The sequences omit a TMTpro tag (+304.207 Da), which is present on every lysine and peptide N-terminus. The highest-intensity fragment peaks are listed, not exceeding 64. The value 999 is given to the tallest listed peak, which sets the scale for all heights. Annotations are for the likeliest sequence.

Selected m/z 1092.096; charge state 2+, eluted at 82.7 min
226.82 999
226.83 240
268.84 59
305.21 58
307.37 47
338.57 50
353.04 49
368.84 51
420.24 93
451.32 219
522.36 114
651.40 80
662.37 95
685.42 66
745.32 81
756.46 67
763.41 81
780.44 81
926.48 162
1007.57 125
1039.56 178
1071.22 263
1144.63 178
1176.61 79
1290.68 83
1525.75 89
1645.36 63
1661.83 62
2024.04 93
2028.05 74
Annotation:
| m/z | ion |
|---|---|
| 451.32 | y1 +K |
| 522.36 | y2 +A |
| 651.40 | y3 +E |
| 780.44 | y4 +E |
| 1007.57 | y6 +NI |
| 1144.63 | y7 +H |
| 420.24 | b1 +D |
| 662.37 | b3 +LE |
| 763.41 | b4 +T |
| 926.48 | b5 +Y |
| 1039.56 | b6 +L |
| 1176.61 | b7 +H |
| 1661.83 | b11 |
| 305.21 | tag ion |
Best hit: DLETYLHNIEEAK (confidence 0.99)
PTMs: only the fixed ones; Formula: C85[13C]14H157N19[15N]4O31; Bond coverage: 10 of 12; Source protein: Threonine--tRNA ligase (thrS, Q6MML0); Residues: 236-248; Residues the ladder does not order: L2-E3, N8-I9

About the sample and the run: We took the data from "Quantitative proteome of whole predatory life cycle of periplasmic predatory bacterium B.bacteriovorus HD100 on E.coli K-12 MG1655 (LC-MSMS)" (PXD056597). Origin (species): Bdellovibrio bacteriovorus HD100. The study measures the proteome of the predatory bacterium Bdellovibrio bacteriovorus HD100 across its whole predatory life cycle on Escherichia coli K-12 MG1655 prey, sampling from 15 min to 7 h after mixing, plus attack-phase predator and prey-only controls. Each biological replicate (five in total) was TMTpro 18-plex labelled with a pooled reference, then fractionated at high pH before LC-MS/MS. Recorded for this sample: strain: HD100 and K-12 MG1655; material: cell pellet; genotype: wild type; medium: Ca/HEPES buffer. Digest: trypsin. Instrument = Orbitrap Fusion Lumos.